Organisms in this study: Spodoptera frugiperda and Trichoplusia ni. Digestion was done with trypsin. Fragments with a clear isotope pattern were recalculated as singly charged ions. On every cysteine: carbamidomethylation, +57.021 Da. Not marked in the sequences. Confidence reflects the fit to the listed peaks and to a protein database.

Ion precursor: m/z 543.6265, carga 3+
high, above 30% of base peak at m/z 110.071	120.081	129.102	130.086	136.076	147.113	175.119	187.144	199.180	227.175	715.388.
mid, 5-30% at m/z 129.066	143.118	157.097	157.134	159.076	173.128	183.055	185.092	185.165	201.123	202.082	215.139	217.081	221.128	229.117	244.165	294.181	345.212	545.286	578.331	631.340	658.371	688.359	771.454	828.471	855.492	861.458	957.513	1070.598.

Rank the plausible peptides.
1. AGTTDLIELHGNLFK	99%

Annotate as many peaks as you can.
110.07: H immonium, 120.08: F immonium, 129.07: b2, 129.10: y1-H2O, 130.09: y1-NH3, 147.11: y1, 294.18: y2, 578.33: y5, 715.39: y6, 828.47: y7, 957.51: y8, 1070.60: y9